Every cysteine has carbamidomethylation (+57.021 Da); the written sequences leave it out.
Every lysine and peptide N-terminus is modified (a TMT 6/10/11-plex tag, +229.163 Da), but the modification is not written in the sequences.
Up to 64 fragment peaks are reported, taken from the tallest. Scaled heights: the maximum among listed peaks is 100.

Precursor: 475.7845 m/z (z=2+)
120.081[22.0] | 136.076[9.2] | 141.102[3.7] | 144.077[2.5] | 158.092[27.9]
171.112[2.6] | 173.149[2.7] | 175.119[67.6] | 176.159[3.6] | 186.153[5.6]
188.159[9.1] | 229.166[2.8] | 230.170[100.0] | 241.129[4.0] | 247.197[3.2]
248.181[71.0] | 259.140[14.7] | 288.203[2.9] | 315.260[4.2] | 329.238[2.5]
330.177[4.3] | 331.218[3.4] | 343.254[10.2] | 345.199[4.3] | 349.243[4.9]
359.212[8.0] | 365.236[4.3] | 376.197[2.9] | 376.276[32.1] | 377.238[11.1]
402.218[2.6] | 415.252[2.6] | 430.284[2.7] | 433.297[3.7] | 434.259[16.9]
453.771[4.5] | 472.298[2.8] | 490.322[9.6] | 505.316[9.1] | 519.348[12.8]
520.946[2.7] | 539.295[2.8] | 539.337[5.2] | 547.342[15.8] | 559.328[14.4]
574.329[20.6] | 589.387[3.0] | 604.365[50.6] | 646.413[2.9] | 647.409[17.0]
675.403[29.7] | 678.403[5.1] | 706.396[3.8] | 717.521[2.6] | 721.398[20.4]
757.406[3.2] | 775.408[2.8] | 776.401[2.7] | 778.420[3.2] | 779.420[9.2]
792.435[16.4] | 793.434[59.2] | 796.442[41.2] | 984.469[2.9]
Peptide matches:
#1 FGLGATR, high, 98%
Elemental formula: C40[13C]4H72N11[15N]O11; Share of listed intensity explained: 49%; Backbone bonds with an ion: 6 of 6; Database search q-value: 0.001; Protein's organism: Homo sapiens; Neutral mass: 949.554 Da
Labelled peaks:
- 230.170: tag ion
- 175.119: y1
- 604.365: b4
- 675.403: b5
- 158.092: y1-NH3
- 120.081: immonium F
- 574.329: y6
- 647.409: a5
- 434.259: b2
- 547.342: b3
- 259.140: y2-NH3
- 519.348: a3
- 377.238: b1
- 349.243: a1
- 330.177: y3-NH3

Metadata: The sample originates from Homo sapiens. The sample: material: lung tissue; clinical group: never-smoker lung adenocarcinoma without EGFR or ALK alteration; extract: tryptic peptides, high-pH reversed-phase fraction, global proteome; fraction: 18. Digested with trypsin. The instrument was Q Exactive, and the fragmentation method was HCD.